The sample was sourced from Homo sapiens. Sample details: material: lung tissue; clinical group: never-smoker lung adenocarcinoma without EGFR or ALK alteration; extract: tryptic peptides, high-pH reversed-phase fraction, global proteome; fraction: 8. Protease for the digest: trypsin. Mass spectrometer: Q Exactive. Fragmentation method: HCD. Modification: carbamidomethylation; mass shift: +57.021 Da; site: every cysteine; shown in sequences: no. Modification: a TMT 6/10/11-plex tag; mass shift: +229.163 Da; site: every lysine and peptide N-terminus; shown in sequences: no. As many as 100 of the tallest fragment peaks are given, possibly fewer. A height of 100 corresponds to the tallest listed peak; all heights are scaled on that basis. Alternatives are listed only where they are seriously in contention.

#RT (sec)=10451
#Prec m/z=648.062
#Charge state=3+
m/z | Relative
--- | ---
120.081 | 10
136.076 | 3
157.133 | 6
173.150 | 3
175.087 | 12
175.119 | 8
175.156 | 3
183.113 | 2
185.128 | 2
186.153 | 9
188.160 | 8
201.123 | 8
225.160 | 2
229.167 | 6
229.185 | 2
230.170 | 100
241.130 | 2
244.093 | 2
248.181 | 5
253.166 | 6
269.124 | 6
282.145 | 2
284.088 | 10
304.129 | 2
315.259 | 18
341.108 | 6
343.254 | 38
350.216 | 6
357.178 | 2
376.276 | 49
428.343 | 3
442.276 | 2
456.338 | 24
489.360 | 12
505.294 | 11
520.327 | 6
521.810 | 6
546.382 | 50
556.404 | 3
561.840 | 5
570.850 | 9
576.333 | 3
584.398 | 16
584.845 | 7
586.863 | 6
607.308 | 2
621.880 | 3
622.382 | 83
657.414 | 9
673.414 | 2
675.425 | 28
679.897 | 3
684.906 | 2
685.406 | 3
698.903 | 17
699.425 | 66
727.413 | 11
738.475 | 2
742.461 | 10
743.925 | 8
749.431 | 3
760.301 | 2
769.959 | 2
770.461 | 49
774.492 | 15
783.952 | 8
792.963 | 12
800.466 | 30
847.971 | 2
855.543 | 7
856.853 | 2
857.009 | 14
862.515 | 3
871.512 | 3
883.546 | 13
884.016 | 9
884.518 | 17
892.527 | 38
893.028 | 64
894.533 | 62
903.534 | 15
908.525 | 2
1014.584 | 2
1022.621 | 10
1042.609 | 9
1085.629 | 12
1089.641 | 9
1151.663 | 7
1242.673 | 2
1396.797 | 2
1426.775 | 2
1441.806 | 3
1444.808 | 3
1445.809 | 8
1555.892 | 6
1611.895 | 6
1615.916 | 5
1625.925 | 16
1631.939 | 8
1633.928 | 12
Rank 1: LLQDAIREVEGLK
Estimated confidence: 0.99
Modified residues: only the fixed ones | Calculated mass: 1941.1665 Da | Intensity explained: 60% | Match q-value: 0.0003 | Source protein: Rho guanine nucleotide exchange factor 2 (ARHGEF2, Q92974) | Protein positions: 654-666 | Organism: Homo sapiens | Measured neutral mass: 1941.164 Da
Peak assignments:
157.133,internal AI-CO
185.128,internal AI
230.170,cleaved tag
244.093,internal QD
315.259,a1
343.254,b1
357.178,internal LQD
376.276,y1
428.343,a2
456.338,b2
489.360,y2
520.327,b7 2+
521.810,y7-NH3 2+
546.382,y3
556.404,a3
576.333,b8-NH3 2+
584.398,b3
584.845,b8 2+
586.863,y8 2+
622.382,y9 2+
657.414,y4-H2O
675.425,y4
679.897,y10 2+
698.903,b10 2+
699.425,b4
727.413,b11 2+
742.461,a5
743.925,y11 2+
770.461,b5
774.492,y5
783.952,b12 2+
800.466,y12 2+
883.546,b6
903.534,y6
1022.621,b7-NH3
1042.609,y7-NH3
1151.663,b8-NH3
1396.797,b10